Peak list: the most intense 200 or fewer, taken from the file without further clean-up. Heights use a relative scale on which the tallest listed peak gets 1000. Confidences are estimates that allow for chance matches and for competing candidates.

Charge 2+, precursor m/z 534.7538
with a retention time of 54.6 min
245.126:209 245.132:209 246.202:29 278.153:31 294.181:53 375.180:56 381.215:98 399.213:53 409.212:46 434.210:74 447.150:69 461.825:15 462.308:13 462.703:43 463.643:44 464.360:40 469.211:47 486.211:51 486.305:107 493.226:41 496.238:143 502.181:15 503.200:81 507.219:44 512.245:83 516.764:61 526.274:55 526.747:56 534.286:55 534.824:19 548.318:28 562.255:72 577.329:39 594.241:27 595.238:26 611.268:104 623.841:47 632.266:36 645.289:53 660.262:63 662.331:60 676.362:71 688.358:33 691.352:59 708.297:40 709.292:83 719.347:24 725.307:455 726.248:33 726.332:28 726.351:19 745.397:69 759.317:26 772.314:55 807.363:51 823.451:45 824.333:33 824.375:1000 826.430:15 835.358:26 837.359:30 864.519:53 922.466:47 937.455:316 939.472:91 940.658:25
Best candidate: MLVNDDSFK (confidence 0.99)
Modifications: none
Molecular formula: C46H73N11O16S
Precursor error: -2.5 ppm
Intensity explained: 47%
Bond coverage: 7 of 8
Protein: Susd and RagB outer membrane lipoprotein (SAMN05444388_10227, A0A1M5IBB6)
Residues: 255-263
Measured neutral mass: 1067.493 Da
Specificity: one end was not made by the enzyme
Order not shown by the fragments: F8-K9
Explained peaks:
| m/z | ion |
|---|---|
| 245.132 | b2 |
| 294.181 | y2 |
| 381.215 | y3 |
| 496.238 | y4 |
| 594.241 | y5-NH3 |
| 611.268 | y5 |
| 725.307 | y6 |
| 807.363 | y7-NH3 |
| 824.375 | y7 |
| 937.455 | y8 |

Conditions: The origin of the sample is Flavobacterium johnsoniae. The sample: medium: CYE medium. Digested with trypsin. Mass spectrometer: timsTOF Pro.